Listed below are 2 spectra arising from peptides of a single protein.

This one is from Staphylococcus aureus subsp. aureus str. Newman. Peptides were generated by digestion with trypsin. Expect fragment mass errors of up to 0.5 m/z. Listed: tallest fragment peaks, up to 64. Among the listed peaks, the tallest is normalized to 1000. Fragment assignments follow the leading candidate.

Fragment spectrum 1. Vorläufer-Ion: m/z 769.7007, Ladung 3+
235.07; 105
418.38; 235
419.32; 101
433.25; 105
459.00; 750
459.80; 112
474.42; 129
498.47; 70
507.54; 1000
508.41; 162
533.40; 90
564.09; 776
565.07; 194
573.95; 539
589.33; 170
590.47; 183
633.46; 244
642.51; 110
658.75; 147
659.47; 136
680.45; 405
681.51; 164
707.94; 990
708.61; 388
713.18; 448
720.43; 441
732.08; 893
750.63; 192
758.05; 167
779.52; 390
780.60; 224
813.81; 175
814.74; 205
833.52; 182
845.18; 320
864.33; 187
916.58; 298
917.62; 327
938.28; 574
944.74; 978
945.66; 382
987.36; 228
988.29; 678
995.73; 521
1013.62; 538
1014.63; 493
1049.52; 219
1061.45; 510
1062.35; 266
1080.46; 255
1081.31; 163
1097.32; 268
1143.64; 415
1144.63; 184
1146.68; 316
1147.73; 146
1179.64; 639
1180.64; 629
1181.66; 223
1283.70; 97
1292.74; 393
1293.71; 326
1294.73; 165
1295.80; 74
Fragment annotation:
474.42 → y4
589.33 → y5
720.43 → y6
833.52 → y7
1049.52 → y9
1146.68 → y10
573.95 → y10++
1283.70 → y11
642.51 → y11++
845.18 → y14++
938.28 → y15++
995.73 → y16++
713.18 → y17+++
1097.32 → y18++
732.08 → y18+++
433.25 → b4
917.62 → b15++
633.46 → y11-H2O++
1147.73 → y10 M+1
Top hit: LGFDWNYKHPSEIMDEVAR, confident, 99%

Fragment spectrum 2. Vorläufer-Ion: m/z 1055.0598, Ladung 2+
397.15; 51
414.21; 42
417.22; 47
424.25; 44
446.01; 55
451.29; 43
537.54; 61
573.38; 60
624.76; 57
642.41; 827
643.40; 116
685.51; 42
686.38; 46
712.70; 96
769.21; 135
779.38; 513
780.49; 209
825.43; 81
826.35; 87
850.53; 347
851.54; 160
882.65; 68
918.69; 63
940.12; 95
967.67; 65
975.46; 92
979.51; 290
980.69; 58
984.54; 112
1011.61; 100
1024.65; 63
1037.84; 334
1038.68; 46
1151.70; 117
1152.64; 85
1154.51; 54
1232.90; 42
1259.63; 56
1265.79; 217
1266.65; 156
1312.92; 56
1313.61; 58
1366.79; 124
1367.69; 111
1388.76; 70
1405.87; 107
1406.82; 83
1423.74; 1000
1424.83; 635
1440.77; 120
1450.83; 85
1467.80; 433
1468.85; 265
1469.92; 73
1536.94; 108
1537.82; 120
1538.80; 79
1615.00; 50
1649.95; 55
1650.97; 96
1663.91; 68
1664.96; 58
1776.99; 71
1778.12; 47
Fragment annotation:
642.41 → y6
779.38 → y7
850.53 → y8
979.51 → y9
1151.70 → y11
1265.79 → y12
1366.79 → y13
1423.74 → y14
712.70 → y14++
1536.94 → y15
769.21 → y15++
1649.95 → y16
825.43 → y16++
918.69 → y18++
573.38 → b6
686.38 → b7
1259.63 → b13
1467.80 → b15
1663.91 → b17
1776.99 → b18
1405.87 → y14-H2O
1313.61 → b14-NH3
1450.83 → b15-NH3
643.40 → y6 M+1
780.49 → y7 M+1
851.54 → y8 M+1
980.69 → y9 M+1
1152.64 → y11 M+1
1266.65 → y12 M+1
1367.69 → y13 M+1
1406.82 → y14-H2O M+1
1424.83 → y14 M+1
1468.85 → b15 M+1
1537.82 → y15 M+1
1664.96 → b17 M+1
1778.12 → b18 M+1
Top hit: AAMSVLIGTNTAEAHPVIASR, confident, 99%

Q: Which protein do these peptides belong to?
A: Putative formate dehydrogenase SAV2309 (SAV2309, Q931G2).

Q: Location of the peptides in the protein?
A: AAMSVLIGTNTAEAHPVIASR (417-437), LGFDWNYKHPSEIMDEVAR (739-757).

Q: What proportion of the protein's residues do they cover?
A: Coverage = 40/984 residues = 4%.